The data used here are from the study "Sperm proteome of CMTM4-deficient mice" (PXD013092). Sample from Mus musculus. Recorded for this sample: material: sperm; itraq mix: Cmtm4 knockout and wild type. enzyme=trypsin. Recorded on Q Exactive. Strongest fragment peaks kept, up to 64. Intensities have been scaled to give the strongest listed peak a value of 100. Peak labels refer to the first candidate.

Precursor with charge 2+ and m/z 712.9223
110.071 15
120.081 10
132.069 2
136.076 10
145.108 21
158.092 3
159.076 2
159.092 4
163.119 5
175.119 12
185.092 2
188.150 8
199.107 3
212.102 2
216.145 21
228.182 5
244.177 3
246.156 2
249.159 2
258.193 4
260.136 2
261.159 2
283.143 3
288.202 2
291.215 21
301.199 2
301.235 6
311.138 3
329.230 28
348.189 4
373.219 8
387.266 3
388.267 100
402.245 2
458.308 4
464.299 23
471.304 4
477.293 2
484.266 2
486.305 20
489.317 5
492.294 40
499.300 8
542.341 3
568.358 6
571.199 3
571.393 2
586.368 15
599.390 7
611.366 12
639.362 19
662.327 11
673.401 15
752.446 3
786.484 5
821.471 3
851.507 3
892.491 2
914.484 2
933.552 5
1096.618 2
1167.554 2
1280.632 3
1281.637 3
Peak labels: Imm-F at 120.081; Imm-Y at 136.076; intact tag at 145.108; int SP at 185.092; a1 at 188.150; int PT at 199.107; b1 at 216.145; int FI at 261.159; int YF-CO at 283.143; y1 at 291.215; a2 at 301.235; int YF at 311.138; b2 at 329.230; int FIS at 348.189; y2 at 388.267; a3 at 464.299; y3-H2O at 471.304; y3 at 489.317; b3 at 492.294; y4-H2O at 568.358; y4 at 586.368; a4 at 611.366; b4 at 639.362; y5 at 673.401; b5 at 752.446; y6 at 786.484; b6-H2O at 821.471; y7 at 933.552; y8 at 1096.618
Peptide: [+144.1021]-ALYFISPTPK[+144.1021] (0.99)
Formula: C64[13C]6H109N13[15N]2O16; Calculated mass: 1423.8319 Da; Precursor error: -1.3 ppm; Matched intensity: 72%; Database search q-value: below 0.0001; Neutral mass: 1423.830 Da